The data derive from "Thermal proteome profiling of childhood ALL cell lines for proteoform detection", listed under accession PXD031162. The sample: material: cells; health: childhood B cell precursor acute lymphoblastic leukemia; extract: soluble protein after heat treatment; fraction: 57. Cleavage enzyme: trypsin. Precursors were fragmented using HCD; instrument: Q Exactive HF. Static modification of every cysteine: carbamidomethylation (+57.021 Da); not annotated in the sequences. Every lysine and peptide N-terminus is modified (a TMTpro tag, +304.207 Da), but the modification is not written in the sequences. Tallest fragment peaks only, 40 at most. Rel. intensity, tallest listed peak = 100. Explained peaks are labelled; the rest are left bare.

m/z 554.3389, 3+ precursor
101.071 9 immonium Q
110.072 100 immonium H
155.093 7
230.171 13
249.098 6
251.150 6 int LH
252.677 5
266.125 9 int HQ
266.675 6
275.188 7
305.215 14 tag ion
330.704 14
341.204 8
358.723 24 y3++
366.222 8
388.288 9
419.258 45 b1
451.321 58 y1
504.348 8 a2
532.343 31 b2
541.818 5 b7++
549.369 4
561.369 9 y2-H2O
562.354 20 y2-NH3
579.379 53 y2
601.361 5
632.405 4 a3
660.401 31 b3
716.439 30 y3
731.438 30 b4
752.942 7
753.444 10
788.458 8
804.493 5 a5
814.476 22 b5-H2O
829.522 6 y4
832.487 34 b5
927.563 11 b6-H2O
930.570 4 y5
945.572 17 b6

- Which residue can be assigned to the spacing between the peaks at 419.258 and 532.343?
  The match is leucine or isoleucine (L/I): gap 113.085, residue mass 113.084.

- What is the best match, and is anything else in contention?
  NIQATLHQK 99%